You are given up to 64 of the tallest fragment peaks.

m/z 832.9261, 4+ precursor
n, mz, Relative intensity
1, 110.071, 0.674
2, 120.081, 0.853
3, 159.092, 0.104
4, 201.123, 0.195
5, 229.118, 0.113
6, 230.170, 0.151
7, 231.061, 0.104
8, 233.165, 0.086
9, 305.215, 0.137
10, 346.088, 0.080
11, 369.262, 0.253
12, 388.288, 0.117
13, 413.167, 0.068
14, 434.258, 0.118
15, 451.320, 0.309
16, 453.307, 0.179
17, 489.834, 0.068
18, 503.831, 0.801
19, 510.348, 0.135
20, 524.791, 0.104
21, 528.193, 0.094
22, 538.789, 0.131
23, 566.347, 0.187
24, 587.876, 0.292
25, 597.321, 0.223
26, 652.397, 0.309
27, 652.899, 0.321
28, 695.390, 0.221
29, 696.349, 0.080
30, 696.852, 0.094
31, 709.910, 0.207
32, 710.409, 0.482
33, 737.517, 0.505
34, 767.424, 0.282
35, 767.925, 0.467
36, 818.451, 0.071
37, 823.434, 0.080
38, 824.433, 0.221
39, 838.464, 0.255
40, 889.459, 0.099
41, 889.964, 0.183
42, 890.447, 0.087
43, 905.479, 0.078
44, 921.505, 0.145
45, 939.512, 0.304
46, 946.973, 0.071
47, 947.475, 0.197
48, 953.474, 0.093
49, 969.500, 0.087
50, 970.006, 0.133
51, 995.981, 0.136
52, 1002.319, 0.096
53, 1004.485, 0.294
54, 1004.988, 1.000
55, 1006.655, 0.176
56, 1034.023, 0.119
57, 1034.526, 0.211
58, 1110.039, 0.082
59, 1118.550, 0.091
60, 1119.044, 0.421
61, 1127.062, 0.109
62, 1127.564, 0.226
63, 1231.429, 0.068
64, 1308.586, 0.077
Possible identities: {"[TMTpro]-EYLQTHWEEEEC[Carbamidomethyl]QQDVSLLRK[TMTpro]": 0.99}
Elemental formula: C133[13C]14H228N34[15N]4O47S
Theoretical neutral mass: 3327.6691 Da
Precursor error: +1.9 ppm
Explained intensity: 36%
Neutral mass: 3327.675 Da
Annotation:
* 110.071 = immonium H
* 159.092 = immonium W
* 305.215 = whole tag
* 434.258 = b(1)
* 451.320 = y(1)
* 510.348 = y(6)++
* 538.789 = b(6)++
* 597.321 = b(2)
* 696.349 = b(8)++
* 696.852 = b(8)++ isotope
* 710.409 = b(3)
* 767.424 = y(10)-NH3++
* 767.925 = y(10)-NH3++ isotope
* 838.464 = b(4)
* 921.505 = b(5)-H2O
* 939.512 = b(5)
* 969.500 = y(13)++
* 970.006 = y(13)++ isotope
* 1034.023 = y(14)++
* 1034.526 = y(14)++ isotope
* 1118.550 = y(15)-NH3++
* 1127.062 = y(15)++
* 1127.564 = y(15)++ isotope

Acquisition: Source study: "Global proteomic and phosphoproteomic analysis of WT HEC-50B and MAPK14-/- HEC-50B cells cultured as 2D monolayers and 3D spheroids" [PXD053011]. Species: Homo sapiens. enzyme=trypsin. The instrument in this experiment was Orbitrap Exploris 480; ions were fragmented by HCD.